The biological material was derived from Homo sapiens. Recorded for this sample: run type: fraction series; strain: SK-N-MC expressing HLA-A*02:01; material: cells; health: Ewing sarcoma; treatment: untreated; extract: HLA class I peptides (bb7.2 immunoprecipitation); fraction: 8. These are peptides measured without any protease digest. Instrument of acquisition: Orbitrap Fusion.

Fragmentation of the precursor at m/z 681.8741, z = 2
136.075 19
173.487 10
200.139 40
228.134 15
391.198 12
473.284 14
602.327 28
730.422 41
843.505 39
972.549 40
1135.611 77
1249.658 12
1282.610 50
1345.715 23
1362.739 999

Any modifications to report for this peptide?
Nope.

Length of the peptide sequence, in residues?
It contains 11 residues.

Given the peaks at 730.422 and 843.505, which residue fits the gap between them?
Measured gap 113.083 versus residue mass 113.084: a match to leucine or isoleucine (L/I).

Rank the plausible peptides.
{"NLYELKEGRQI": 0.99}

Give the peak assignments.
y4+ 473.284, y5+ 602.327, y6+ 730.422, y7+ 843.505, y8+ 972.549, y9+ 1135.611, b2+ 228.134, b3+ 391.198, a2+ 200.139, prec+ 1362.739, Imm-Y 136.075

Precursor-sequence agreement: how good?
From the calculated m/z, 681.8724, an error of +2.4 ppm follows.

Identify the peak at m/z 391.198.
The ion b3+ accounts for m/z 391.198: the first 3 residues (NLY), charge 1+.